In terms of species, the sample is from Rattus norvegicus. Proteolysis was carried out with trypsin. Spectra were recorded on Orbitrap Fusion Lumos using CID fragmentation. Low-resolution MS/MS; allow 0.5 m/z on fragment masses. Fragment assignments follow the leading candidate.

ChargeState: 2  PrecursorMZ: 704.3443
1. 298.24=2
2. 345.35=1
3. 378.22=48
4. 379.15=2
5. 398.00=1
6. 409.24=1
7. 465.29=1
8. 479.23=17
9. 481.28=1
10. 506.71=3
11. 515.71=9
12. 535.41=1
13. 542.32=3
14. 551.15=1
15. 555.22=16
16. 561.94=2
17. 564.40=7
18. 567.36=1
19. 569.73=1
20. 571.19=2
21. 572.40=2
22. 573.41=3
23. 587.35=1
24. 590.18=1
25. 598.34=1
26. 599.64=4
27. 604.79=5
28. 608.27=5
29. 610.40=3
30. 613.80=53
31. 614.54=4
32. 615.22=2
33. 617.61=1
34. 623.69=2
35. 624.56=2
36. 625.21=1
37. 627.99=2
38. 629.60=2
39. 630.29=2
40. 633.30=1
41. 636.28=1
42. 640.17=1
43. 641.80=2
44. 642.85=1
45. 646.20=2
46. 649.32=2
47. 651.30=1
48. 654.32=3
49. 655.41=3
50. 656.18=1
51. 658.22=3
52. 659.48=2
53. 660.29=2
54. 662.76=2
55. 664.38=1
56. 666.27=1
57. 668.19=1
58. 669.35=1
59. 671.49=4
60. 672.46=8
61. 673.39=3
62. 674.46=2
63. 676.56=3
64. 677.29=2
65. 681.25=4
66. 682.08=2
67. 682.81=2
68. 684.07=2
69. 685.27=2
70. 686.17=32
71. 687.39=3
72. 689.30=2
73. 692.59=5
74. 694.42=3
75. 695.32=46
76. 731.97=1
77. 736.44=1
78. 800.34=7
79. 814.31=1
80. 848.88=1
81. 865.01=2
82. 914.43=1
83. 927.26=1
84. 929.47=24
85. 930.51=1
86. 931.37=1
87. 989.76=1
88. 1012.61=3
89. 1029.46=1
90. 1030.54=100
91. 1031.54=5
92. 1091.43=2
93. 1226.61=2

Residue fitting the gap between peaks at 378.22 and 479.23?
It works out to 101.01, which fits threonine (T) (residue mass 101.05).

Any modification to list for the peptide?
Yes. Mods: a TMT 6/10/11-plex tag on the N-terminus.

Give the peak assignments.
1030.54 is b8, 378.22 is y3, 695.32 is p-H2O++, 929.47 is b7, 479.23 is y4, 672.46 is b4, 800.34 is b6, 1031.54 is b8 13C, 608.27 is y5, 654.32 is b4-H2O, 673.39 is b4 13C, 1012.61 is b8-H2O, 1091.43 is y10, 1226.61 is b10, 379.15 is y3 13C, 930.51 is b7 13C

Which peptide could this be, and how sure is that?
[+229.1629]-SPEEGAETPVY
Estimated confidence: 99%